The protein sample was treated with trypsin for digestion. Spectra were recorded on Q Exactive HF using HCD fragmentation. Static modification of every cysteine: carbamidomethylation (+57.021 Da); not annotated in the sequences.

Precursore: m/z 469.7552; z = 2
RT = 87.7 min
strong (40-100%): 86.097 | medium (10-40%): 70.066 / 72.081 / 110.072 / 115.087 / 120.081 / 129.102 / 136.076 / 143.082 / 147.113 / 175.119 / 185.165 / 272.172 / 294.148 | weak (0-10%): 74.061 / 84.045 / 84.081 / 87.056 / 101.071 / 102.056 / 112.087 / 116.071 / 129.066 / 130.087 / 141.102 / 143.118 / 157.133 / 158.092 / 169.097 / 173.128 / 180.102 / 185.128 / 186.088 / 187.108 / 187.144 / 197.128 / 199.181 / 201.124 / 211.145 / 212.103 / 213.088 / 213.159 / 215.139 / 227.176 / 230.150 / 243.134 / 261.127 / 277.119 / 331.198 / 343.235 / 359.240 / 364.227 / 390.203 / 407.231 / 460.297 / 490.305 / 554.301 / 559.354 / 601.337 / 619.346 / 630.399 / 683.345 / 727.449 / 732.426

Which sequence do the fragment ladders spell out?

For precursor m/z 469.7552 and charge 2+: neutral mass 937.496 Da.

In the y series, reading runs from the C-terminus and begins at water plus a proton (19.018):
y1 147.113: +128.095 = K
y2 294.148: +147.035 = M(+15.99)
y3 407.231: +113.083 = L/I
y4 554.301: +147.070 = F
y5 683.345: +129.044 = E
Subtract the last y ion from the whole peptide (MH+): 255.16 = a gap that could be R + V

Result: {255.16}EFLM[Oxidation]K, incomplete where a mass is shown. L is written for L/I.

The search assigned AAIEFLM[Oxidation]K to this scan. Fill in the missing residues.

Gap 255.16 -> AAI (255.158)
The peptide's calculated mass is 937.494 Da.

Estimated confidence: almost certain, 99%
Explained peaks:
147.113,y1
294.148,y2
407.231,y3
554.301,y4
683.345,y5
143.082,b2
129.102,y1-H2O
130.087,y1-NH3
230.150,y2-CH4SO
277.119,y2-NH3
343.235,y3-CH4SO
390.203,y3-NH3
490.305,y4-CH4SO
619.346,y5-CH4SO
732.426,y6-CH4SO
115.087,a2
84.045,immonium E-H2O
84.081,immonium K-NH3
86.097,immonium L/I
102.056,immonium E
120.081,immonium F